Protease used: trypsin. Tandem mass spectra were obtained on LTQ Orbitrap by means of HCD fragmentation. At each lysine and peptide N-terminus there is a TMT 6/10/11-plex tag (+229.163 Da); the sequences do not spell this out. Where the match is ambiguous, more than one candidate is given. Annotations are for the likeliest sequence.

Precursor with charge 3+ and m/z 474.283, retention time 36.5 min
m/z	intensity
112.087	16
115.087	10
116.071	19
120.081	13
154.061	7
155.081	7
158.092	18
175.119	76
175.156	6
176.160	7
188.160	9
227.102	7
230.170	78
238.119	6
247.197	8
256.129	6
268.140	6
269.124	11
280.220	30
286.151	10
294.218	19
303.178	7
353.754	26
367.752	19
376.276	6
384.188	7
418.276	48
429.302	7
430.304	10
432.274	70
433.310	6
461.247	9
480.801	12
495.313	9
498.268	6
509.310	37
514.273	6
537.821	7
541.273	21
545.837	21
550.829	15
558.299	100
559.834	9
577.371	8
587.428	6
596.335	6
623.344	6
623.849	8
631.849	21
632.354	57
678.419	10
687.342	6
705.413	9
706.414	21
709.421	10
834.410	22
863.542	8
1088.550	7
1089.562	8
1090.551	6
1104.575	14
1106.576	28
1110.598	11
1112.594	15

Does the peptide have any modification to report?
No modifications to list.

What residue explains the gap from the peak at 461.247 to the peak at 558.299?
The observed gap, 97.052, agrees with the residue mass of proline (P), 97.053.

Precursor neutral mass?
1419.827 Da; that is (m/z − 1.00728) times 3.

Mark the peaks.
175.119	y(1) +R
303.178	y(2) +Q
461.247	y(4) +GT
558.299	y(5) +P
687.342	y(6) +E
834.410	y(7) +F
587.428	b(1) +K
294.218	b(1)(2+)
367.752	b(2)(2+) +F
863.542	b(3) +E
432.274	b(3)(2+)
480.801	b(4)(2+) +P
509.310	b(5)(2+) +G
559.834	b(6)(2+) +T
158.092	y(1)-NH3
286.151	y(2)-NH3
541.273	y(5)-NH3
550.829	b(6)-H2O(2+)
155.081	int PG
227.102	int EP
238.119	int PGT-H2O
256.129	int PGT
384.188	int PGTQ
112.087	Imm-R-NH3
120.081	Imm-F
230.170	intact tag

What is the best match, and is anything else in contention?
KFEPGTQR
Assignment confidence: 0.99

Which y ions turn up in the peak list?
y1, y2, y4, y5, y6 and y7.

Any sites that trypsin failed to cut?
1 found, after K1.